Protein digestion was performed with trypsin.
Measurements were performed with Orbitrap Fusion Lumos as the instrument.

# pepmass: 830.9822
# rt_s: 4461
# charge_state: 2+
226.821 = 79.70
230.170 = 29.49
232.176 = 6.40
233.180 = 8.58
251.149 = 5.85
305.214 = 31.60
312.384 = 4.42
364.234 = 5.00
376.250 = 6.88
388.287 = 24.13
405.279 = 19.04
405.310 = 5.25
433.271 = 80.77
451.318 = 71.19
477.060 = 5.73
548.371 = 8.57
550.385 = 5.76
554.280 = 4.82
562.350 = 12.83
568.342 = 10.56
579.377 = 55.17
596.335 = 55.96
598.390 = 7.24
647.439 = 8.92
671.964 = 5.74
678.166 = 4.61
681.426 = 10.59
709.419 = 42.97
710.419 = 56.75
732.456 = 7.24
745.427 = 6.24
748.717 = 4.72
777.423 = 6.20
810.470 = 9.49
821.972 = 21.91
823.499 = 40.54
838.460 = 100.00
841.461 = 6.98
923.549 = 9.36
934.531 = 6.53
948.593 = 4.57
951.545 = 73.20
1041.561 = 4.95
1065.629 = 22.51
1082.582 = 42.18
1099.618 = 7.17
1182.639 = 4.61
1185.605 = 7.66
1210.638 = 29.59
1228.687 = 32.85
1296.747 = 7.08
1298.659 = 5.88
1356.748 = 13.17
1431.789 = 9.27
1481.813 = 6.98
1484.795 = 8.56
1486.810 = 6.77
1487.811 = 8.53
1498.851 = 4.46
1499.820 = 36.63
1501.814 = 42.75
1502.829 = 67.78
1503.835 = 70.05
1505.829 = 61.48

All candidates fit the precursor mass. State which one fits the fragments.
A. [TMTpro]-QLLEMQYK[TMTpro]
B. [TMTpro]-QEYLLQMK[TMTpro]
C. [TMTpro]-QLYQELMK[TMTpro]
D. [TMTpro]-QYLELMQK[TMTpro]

The answer is [TMTpro]-QYLELMQK[TMTpro], option D. Match counts for b and y ions: 4 for A, 8 for B, 5 for C and 13 for D.

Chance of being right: 99%
Marked peaks: 451.318 (y1), 579.377 (y2), 710.419 (y3), 823.499 (y4), 1065.629 (y6), 1228.687 (y7), 433.271 (b1), 596.335 (b2), 709.419 (b3), 838.460 (b4), 951.545 (b5), 1082.582 (b6), 1210.638 (b7), 562.350 (y2-NH3), 405.279 (a1), 568.342 (a2), 681.426 (a3), 810.470 (a4), 923.549 (a5), 821.972 (precursor-H2O++), 305.214 (whole tag)